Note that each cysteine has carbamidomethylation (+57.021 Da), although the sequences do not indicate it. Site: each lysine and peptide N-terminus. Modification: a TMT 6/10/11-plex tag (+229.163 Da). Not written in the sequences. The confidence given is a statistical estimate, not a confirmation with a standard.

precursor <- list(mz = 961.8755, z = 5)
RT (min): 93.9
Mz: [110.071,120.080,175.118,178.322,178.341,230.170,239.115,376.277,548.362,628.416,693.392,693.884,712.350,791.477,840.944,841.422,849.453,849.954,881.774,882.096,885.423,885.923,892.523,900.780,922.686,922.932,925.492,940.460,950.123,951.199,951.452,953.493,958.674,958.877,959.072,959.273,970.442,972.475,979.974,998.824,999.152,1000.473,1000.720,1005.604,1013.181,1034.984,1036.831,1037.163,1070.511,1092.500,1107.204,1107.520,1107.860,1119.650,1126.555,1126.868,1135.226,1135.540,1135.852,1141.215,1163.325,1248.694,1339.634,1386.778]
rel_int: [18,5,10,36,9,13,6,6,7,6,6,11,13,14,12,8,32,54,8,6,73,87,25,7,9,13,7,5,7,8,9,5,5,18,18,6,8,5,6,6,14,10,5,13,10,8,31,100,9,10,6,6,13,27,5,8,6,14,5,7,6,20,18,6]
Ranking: {"GYFDEEMNRVLADPSDDTKGFFDPNTHENLTYVQLLR": "90%"}
Modifications: only the fixed ones
Formula: C208[13C]8H324N52[15N]2O68S
Precursor error: -1.5 ppm
Matched intensity: 61%
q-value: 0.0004
Protein match: Epiplakin (EPPK1, P58107)
Species: Homo sapiens
Fragment matches: 110.071 = H immonium, 120.080 = F immonium, 175.118 = y1, 230.170 = intact tag, 628.416 = y5, 693.392 = y11^2+, 712.350 = b4, 791.477 = y6, 840.944 = y14-NH3^2+, 849.453 = y14^2+, 849.954 = y14^2+ isotope, 885.423 = b13^2+, 885.923 = b13^2+ isotope, 892.523 = y7, 970.442 = b6, 1005.604 = y8, 1034.984 = b16^2+, 1036.831 = b23^3+, 1037.163 = b23^3+ isotope, 1092.500 = b17^2+, 1107.204 = b25^3+, 1119.650 = y9, 1248.694 = y10

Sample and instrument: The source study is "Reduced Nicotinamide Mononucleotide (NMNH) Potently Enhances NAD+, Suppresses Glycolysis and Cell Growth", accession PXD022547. The sample originates from Homo sapiens. Protein cleavage by trypsin. Instrument: Orbitrap Fusion Lumos, HCD.